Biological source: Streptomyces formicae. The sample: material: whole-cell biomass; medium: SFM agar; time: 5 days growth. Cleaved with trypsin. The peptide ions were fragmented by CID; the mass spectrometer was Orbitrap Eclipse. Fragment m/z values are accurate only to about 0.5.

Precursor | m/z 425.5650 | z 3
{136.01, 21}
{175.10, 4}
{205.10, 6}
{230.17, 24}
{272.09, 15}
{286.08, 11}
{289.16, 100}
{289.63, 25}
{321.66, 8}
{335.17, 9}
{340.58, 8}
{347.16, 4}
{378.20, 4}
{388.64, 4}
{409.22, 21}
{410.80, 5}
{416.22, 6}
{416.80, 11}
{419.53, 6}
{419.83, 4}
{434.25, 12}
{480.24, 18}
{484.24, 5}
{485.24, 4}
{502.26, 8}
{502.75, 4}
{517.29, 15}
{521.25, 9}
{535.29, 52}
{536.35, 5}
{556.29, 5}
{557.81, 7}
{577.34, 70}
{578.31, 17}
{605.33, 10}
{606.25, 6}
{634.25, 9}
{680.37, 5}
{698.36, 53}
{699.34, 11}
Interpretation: [TMTpro]-ETYPAHPR, 99%
PTMs: a TMTpro tag on the N-terminus
Chemical formula: C51[13C]7H88N14[15N]2O16
Theoretical neutral mass: 1273.6740 Da
Precursor error: -0.6 ppm
Matched intensity: 70%
Bond coverage: 7 of 7
From protein: Terpene synthase (KY5_2230c, A0A291Q6S3)
Residues: 39-46
Measured neutral mass: 1273.673 Da
Peak labels:
289.16 y5++
577.34 y5
698.36 b3
535.29 b2
136.01 imm Y
409.22 y3
480.24 y4
578.31 y5 iso1
517.29 b2-H2O
272.09 y2
434.25 b1
699.34 b3 iso1
502.26 b6++
205.10 y3++
536.35 b2 iso1
680.37 b3-H2O
175.10 y1